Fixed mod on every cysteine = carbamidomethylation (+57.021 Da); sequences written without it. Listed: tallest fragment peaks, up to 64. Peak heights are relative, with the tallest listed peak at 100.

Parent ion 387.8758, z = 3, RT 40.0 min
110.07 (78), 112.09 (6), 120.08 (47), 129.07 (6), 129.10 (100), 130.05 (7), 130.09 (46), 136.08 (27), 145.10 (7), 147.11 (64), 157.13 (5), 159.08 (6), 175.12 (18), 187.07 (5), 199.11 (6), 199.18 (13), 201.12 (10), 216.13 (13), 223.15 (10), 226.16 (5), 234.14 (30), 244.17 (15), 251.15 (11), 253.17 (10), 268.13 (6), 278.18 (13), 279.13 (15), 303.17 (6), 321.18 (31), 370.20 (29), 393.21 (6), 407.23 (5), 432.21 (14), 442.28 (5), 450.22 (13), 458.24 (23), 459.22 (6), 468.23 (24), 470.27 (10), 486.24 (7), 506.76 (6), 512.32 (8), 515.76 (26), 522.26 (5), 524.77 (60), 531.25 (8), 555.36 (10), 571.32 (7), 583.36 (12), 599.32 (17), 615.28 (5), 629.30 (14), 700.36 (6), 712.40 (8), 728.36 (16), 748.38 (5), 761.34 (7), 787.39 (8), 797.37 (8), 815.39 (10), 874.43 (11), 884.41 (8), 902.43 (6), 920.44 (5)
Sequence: LLREAEESSK
Posterior probability: 99%
Mods: none
Elemental formula: C48H84N14O19
Calculated mass: 1160.6037 Da
Backbone bonds with an ion: 8 of 9
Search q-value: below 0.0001
Protein: Signal recognition particle receptor subunit alpha (Srpra, Q9DBG7)
Position in protein: 120-129
Organism: Mus musculus
Neutral mass: 1160.606 Da
Order not fixed by the main ion series: R3-E4
Peak assignments:
110.07 78 unassigned
112.09 6 imm(R-NH3)
120.08 47 unassigned
129.07 6 unassigned
129.10 100 y1-H2O
130.05 7 unassigned
130.09 46 y1-NH3
136.08 27 unassigned
145.10 7 unassigned
147.11 64 y1
157.13 5 unassigned
159.08 6 unassigned
175.12 18 unassigned
187.07 5 unassigned
199.11 6 unassigned
199.18 13 a2
201.12 10 unassigned
216.13 13 y2-H2O
223.15 10 unassigned
226.16 5 unassigned
234.14 30 y2
244.17 15 unassigned
251.15 11 unassigned
253.17 10 unassigned
268.13 6 unassigned
278.18 13 unassigned
279.13 15 unassigned
303.17 6 unassigned
321.18 31 y3
370.20 29 unassigned
393.21 6 unassigned
407.23 5 unassigned
432.21 14 y4-H2O
442.28 5 unassigned
450.22 13 y4
458.24 23 unassigned
459.22 6 y8-H2O²⁺
468.23 24 y8²⁺
470.27 10 internal LREA
486.24 7 unassigned
506.76 6 unassigned
512.32 8 b4
515.76 26 y9-H2O²⁺
522.26 5 unassigned
524.77 60 y9²⁺
531.25 8 unassigned
555.36 10 a5
571.32 7 unassigned
583.36 12 b5
599.32 17 unassigned
615.28 5 unassigned
629.30 14 unassigned
700.36 6 unassigned
712.40 8 b6
728.36 16 unassigned
748.38 5 unassigned
761.34 7 y7-H2O
787.39 8 unassigned
797.37 8 unassigned
815.39 10 unassigned
874.43 11 unassigned
884.41 8 unassigned
902.43 6 unassigned
920.44 5 unassigned

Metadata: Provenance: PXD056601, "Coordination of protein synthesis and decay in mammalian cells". Sample from Mus musculus. FASP digestion (TCEP reduction, iodoacetamide alkylation, trypsin/LysC), C18 StageTip desalting; nanoLC on 50 cm C18 column, 150 min gradient, Orbitrap Exploris 480, data-dependent HCD acquisition, label-free quantification. Enzymatic digestion was performed using trypsin. Spectra were recorded on Orbitrap Exploris 480 using HCD fragmentation.